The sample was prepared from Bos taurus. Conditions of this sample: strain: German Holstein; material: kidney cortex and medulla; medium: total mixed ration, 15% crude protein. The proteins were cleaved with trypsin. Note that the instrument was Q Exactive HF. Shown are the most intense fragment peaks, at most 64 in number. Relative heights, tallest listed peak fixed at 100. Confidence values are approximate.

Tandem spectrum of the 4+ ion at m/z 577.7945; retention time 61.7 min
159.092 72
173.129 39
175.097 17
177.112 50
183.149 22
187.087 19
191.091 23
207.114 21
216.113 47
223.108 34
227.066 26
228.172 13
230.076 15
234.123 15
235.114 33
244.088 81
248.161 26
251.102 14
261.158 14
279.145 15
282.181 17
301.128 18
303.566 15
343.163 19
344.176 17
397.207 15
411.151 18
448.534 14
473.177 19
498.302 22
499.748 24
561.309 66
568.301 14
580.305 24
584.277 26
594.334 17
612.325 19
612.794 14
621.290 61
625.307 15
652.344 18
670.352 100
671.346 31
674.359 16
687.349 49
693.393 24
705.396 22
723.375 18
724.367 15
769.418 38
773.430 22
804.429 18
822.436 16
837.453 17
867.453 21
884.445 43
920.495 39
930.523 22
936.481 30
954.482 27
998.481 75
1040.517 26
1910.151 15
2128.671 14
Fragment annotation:
m/z 248.161: y2
m/z 498.302: y4
m/z 670.352: y6
m/z 769.418: y7
m/z 884.445: y8
m/z 998.481: y9
m/z 499.748: y9^2
m/z 621.290: y11^2
m/z 244.088: b2
m/z 343.163: b3
m/z 568.301: b5
m/z 867.453: b8
m/z 954.482: b9
m/z 652.344: y6-18
m/z 584.277: y10-17^2
m/z 612.794: y11-17^2
m/z 227.066: b2-17
m/z 936.481: b9-18
m/z 228.172: int(VK)
m/z 230.076: int(ND)
m/z 282.181: int(PIA)
m/z 301.128: int(WN)
m/z 397.207: int(PIAD)
m/z 473.177: int(GWND)
m/z 159.092: Imm-W
Plausible peptides:
* DQVKPIADSLGWNDVGDHLTK 99%
Mods: none
Precursor error: -0.3 ppm
Bonds covered: 12 of 20
Protein match: Glutamyl aminopeptidase (ENPEP, Q32LQ0)
Protein's organism: Bos taurus